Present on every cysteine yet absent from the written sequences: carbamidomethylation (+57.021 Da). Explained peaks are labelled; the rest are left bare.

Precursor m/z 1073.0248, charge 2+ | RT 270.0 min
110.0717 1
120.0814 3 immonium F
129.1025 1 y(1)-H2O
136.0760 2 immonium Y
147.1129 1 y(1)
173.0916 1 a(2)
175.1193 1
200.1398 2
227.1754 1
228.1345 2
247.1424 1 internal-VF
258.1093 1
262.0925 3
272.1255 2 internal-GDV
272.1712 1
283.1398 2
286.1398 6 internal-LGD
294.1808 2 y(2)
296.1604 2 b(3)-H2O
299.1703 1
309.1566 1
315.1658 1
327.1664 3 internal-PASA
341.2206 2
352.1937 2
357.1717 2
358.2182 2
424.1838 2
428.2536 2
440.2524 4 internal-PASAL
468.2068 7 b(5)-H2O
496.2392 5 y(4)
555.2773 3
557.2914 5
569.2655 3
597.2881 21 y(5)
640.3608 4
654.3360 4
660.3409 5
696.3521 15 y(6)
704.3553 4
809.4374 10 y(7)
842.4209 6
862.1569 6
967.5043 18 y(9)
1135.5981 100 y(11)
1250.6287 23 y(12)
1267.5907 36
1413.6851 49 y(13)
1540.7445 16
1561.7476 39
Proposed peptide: EALGDVFYDPASALVTSDFK
How sure: secure
Formula: C98H145N21O33; Theoretical neutral mass: 2144.0314 Da; Backbone bonds with an ion: 10 of 19; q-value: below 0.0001; Protein match: peptidylprolyl isomerase (BN1205_025570, B6KJ95); Organism: Toxoplasma gondii; Observed mass: 2144.035 Da; Residues whose order the peaks leave open: E1-F7, P10-A11, S12-A13, S17-D18

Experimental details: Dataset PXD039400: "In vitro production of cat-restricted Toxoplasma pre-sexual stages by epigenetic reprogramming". The study covers Homo sapiens and Toxoplasma gondii RH. Sample conditions: strain: RH AP2XII-1 mAID / AP2XI-2 mAID; material: infected human foreskin fibroblast cells; genotype: AP2XII-1 and AP2XI-2 conditional double knockdown (auxin-inducible degron); treatment: indole-3-acetic acid (AP2 depletion); time: 48 h; medium: DMEM with 10% fetal bovine serum. Protein digestion was performed with trypsin. Instrument of acquisition: Q Exactive HF.